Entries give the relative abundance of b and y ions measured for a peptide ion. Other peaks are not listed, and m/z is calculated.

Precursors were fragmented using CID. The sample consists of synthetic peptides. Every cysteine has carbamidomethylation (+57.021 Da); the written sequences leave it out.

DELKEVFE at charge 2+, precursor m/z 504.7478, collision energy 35
148.060|14 (y1)
245.077|53 (b2)
295.129|61 (y2)
308.153|1 (b5++)
326.171|1 (y5++)
358.161|21 (b3)
382.713|1 (y6++)
394.197|3 (y3)
431.221|11 (b7++)
447.234|1 (y7++)
486.256|10 (b4)
523.240|7 (y4)
615.298|4 (b5)
651.335|52 (y5)
714.367|82 (b6)
764.419|98 (y6)
861.435|100 (b7)
893.461|1 (y7)

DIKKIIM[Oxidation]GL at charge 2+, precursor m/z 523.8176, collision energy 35
189.123|9 (y2)
229.118|18 (b2)
243.158|2 (b4++)
336.159|50 (y3)
345.715|2 (y6++)
356.242|1 (b6++)
357.213|4 (b3)
449.243|35 (y4)
458.270|15 (b8++)
485.308|12 (b4)
562.327|12 (y5)
598.392|32 (b5)
690.422|100 (y6)
711.476|49 (b6)
818.517|98 (y7)
858.512|9 (b7)
915.533|3 (b8)
931.601|1 (y8)

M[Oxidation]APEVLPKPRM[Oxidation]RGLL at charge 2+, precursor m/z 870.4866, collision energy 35
245.186|1 (y2)
316.133|1 (b3)
429.753|1 (y7++)
445.175|9 (b4)
458.309|10 (y4)
490.268|2 (b9++)
493.800|1 (y8++)
542.326|19 (y9++)
544.244|15 (b5)
598.868|10 (y10++)
605.344|9 (y5)
648.403|100 (y11++)
657.328|30 (b6)
719.887|36 (b12++)
748.397|9 (b13++)
754.380|13 (b7)
761.445|74 (y6)
761.450|74 (y13++)
796.969|25 (y14++)
804.939|47 (b14++)
858.498|11 (y7)
882.475|2 (b8)
979.528|1 (b9)
986.593|2 (y8)
1083.646|26 (y9)
1135.629|15 (b10)
1196.730|5 (y10)
1282.665|4 (b11)
1295.798|2 (y11)
1521.893|1 (y13)

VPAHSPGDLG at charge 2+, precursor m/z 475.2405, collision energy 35
189.123|11 (y2)
197.128|2 (b2)
268.166|1 (b3)
295.158|1 (b6++)
304.150|1 (y3)
361.172|1 (y4)
377.180|1 (y8++)
381.182|15 (b8++)
405.224|5 (b4)
425.706|56 (y9++)
437.725|100 (b9++)
458.225|15 (y5)
492.257|9 (b5)
545.257|5 (y6)
589.309|1 (b6)
646.331|3 (b7)
682.315|1 (y7)
753.353|9 (y8)
761.358|39 (b8)
850.405|7 (y9)
874.442|1 (b9)

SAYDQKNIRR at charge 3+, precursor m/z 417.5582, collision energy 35
159.076|5 (b2)
166.114|1 (y2++)
175.119|1 (y1)
222.656|1 (y3++)
279.677|1 (y4++)
322.140|1 (b3)
331.220|1 (y2)
343.725|1 (y5++)
404.185|1 (b7++)
407.754|16 (y6++)
437.167|1 (b4)
444.304|1 (y3)
465.267|24 (y7++)
538.778|4 (b9++)
546.799|100 (y8++)
558.347|1 (y4)
565.225|1 (b5)
582.318|7 (y9++)
686.442|1 (y5)
693.320|1 (b6)
807.363|1 (b7)
814.501|1 (y6)
920.447|1 (b8)
1076.548|1 (b9)

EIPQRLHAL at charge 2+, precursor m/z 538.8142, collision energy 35
203.139|1 (y2)
227.145|1 (y4++)
243.134|2 (b2)
305.195|1 (y5++)
312.677|1 (b5++)
340.187|2 (b3)
340.198|2 (y3)
369.219|1 (b6++)
369.224|1 (y6++)
417.751|100 (y7++)
437.748|10 (b7++)
453.282|1 (y4)
468.245|1 (b4)
473.267|19 (b8++)
474.293|3 (y8++)
609.383|1 (y5)
624.346|1 (b5)
737.430|3 (b6)
737.442|3 (y6)
834.494|19 (y7)
874.489|2 (b7)
945.526|1 (b8)